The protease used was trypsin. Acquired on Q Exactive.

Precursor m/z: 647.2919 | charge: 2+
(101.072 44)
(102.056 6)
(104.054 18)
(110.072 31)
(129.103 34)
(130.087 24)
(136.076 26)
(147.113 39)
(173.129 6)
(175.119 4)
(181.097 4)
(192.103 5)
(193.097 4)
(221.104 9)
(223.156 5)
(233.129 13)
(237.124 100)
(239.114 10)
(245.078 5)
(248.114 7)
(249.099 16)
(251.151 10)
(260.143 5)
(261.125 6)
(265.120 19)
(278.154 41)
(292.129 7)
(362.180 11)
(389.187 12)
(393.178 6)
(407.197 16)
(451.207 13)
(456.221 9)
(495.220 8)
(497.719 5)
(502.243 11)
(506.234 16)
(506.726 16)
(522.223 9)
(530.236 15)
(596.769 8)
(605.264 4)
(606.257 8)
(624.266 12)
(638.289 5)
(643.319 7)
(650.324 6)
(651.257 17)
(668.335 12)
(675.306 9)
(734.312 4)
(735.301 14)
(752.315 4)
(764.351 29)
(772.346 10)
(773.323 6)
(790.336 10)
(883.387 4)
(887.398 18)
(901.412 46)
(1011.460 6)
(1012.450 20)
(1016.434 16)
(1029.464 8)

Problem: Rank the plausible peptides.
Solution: TYQHLEDEMK (confident, 99%)

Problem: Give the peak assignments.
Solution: 101.072 [immonium Q] | 102.056 [immonium E] | 104.054 [immonium M] | 110.072 [immonium H] | 129.103 [y1-H2O] | 130.087 [y1-NH3] | 136.076 [immonium Y] | 147.113 [y1] | 223.156 [int HL-CO] | 237.124 [a2] | 245.078 [int ED] | 251.151 [int HL] | 260.143 [y2-H2O] | 261.125 [y2-NH3] | 265.120 [b2] | 278.154 [y2] | 292.129 [int YQ] | 389.187 [y3-H2O] | 393.178 [b3] | 407.197 [y3] | 451.207 [y7++] | 495.220 [int HLED] | 502.243 [a4] | 506.234 [y8-H2O++] | 506.726 [y8-NH3++] | 522.223 [y4] | 530.236 [b4] | 596.769 [y9++] | 638.289 [prec-H2O++] | 643.319 [b5] | 764.351 [y6] | 887.398 [b7] | 901.412 [y7] | 1011.460 [y8-H2O] | 1012.450 [y8-NH3] | 1016.434 [b8] | 1029.464 [y8]